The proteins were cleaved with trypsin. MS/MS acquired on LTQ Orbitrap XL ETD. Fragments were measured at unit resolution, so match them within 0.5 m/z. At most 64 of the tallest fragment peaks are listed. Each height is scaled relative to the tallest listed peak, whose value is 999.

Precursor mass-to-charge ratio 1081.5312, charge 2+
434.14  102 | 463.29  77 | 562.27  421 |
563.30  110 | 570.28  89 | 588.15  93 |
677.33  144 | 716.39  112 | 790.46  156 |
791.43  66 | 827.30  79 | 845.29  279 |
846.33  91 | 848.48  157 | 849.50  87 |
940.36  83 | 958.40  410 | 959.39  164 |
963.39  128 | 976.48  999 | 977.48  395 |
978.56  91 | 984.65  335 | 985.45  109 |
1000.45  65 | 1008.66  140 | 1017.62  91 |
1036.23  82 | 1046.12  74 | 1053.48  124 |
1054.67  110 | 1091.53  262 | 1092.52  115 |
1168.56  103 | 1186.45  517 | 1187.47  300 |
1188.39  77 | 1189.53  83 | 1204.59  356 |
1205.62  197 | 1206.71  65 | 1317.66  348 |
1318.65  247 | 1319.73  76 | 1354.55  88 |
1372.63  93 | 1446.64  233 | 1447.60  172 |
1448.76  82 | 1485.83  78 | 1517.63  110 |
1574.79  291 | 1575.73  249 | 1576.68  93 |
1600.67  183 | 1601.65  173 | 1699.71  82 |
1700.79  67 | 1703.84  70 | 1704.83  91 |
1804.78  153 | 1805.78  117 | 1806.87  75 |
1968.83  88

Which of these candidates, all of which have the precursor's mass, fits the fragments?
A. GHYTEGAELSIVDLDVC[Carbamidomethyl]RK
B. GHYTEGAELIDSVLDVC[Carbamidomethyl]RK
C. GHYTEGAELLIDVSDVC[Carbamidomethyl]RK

The answer is B, GHYTEGAELIDSVLDVC[Carbamidomethyl]RK. b and y ions matched: 22 for A, 25 for B and 22 for C.

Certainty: 99%
Ions assigned: y3 = 463.29, y4 = 562.27, y4 M+1 = 563.30, b5-H2O = 570.28, b5 = 588.15, y5 = 677.33, b7 = 716.39, y6 = 790.46, y6 M+1 = 791.43, b8-H2O = 827.30, b8 = 845.29, b8 M+1 = 846.33, b9-H2O = 940.36, b9 = 958.40, b9 M+1 = 959.39, y8 = 976.48, y8 M+1 = 977.48, y17^2 = 984.65, b18^2 = 1008.66, b10-H2O = 1053.48, y9 = 1091.53, y9 M+1 = 1092.52, b11-H2O = 1168.56, b11 = 1186.45, b11 M+1 = 1187.47, y10 = 1204.59, y10 M+1 = 1205.62, y11 = 1317.66, y11 M+1 = 1318.65, b13-H2O = 1354.55, b13 = 1372.63, y12 = 1446.64, y12 M+1 = 1447.60, b14 = 1485.83, y13 = 1517.63, y14 = 1574.79, y14 M+1 = 1575.73, b15 = 1600.67, b15 M+1 = 1601.65, b16 = 1699.71, b16 M+1 = 1700.79, y15 = 1703.84, y15 M+1 = 1704.83, y16 = 1804.78, y16 M+1 = 1805.78